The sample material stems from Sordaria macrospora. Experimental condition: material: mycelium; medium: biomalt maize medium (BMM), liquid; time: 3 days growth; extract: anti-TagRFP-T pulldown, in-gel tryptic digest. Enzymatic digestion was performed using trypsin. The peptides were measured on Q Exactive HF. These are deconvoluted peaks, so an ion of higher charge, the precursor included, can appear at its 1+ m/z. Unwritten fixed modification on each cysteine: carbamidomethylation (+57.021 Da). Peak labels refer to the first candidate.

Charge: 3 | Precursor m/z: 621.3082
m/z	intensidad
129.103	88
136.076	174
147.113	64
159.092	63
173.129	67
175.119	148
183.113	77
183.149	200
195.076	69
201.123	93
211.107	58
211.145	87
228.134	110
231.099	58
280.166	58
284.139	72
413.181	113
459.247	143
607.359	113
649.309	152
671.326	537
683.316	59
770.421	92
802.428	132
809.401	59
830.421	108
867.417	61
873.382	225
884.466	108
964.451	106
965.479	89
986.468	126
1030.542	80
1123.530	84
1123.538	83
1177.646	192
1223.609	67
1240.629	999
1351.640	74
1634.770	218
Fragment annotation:
159.092: immonium W
175.119: y1
211.107: b2-NH3
228.134: b2
413.181: internal-PWE
459.247: y3
649.309: internal-PWEVH
671.326: y5
873.382: y7
986.468: y8
1123.530: y9
1351.640: y11
1634.770: y13
Leading candidate: INPWEVHISDPDFHR (confidence 90%)
PTMs: none | Calculated monoisotopic mass: 1860.8907 Da | Mass error: +6.5 ppm | Share of listed intensity explained: 37% | Backbone bonds with an ion: 8 of 14 | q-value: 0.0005 | Taxon: Sordaria macrospora | Precursor neutral mass: 1860.903 Da | Stretches of unproven order: I1-N2, P3-W4, E5-V6, S9-D10, P11-D12, F13-H14